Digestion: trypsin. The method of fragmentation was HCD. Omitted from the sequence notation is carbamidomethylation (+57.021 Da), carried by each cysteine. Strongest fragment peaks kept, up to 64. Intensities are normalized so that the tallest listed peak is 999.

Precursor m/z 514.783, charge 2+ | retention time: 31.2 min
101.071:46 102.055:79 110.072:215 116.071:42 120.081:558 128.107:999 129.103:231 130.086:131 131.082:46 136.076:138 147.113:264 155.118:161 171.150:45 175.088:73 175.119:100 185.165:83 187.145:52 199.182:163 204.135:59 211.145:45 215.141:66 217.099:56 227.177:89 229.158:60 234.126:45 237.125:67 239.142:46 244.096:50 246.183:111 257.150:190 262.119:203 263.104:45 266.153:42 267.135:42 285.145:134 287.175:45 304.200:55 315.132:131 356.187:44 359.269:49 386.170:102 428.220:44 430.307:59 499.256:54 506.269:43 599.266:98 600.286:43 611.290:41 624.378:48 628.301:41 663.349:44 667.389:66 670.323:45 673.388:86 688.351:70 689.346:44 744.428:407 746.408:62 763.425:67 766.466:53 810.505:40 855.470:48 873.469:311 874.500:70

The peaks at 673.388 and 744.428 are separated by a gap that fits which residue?
The spacing comes out at 71.040. That corresponds to alanine (A), residue mass 71.037.

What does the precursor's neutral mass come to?
Evaluating 2 × (m/z − 1.00728) gives 1027.551 Da.

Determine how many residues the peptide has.
9 residues long.

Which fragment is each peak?
147.113 y1+, 246.183 y2+, 359.269 y3+, 430.307 y4+, 673.388 y6+, 744.428 y7+, 873.469 y8+, 285.145 b2+, 356.187 b3+, 599.266 b5+, 129.103 y1-H2O+, 130.086 y1-NH3+, 229.158 y2-NH3+, 855.470 y8-H2O+, 267.135 b2-H2O+, 128.107 a1+, 257.150 a2+, 506.269 precursor-NH3++, 244.096 int. NE, 315.132 int. EAN, 386.170 int. ANEA, 102.055 imm(E)

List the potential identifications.
(ac)-IEANEALVK
Chance of being right: 0.99